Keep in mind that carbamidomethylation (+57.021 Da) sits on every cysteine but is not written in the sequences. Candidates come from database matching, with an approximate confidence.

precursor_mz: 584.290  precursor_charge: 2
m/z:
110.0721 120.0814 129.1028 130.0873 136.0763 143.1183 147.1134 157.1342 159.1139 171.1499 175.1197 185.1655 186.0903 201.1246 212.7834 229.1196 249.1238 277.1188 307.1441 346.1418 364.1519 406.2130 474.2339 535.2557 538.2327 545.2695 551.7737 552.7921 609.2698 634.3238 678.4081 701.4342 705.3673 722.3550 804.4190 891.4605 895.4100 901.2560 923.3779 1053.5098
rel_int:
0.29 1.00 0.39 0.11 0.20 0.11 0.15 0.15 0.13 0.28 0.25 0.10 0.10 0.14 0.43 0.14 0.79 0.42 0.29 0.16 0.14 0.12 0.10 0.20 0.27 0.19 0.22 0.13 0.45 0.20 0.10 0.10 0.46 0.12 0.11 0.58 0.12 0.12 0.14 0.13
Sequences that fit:
1. FESVAVEVCK - very strong
Formula: C51H82N12O17S
Calculated mass: 1166.5642 Da
Matched intensity: 55%
Bonds covered: 8 of 9
Species: Danio rerio
Marked peaks: immonium F 120.08 | y1-H2O 129.10 | y1-NH3 130.09 | y1 147.11 | int VE-CO 201.12 | int VE 229.12 | a2 249.12 | b2 277.12 | y2 307.14 | b3-H2O 346.14 | b3 364.15 | y3 406.21 | y4 535.26 | y5 634.32 | y6 705.37 | y8 891.46

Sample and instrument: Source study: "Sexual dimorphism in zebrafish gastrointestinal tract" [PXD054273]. The sample is from Danio rerio. Conditions of this sample: material: gastrointestinal tract. Enzyme used for proteolysis: trypsin. The instrument in this experiment was Q Exactive HF; ions were fragmented by HCD.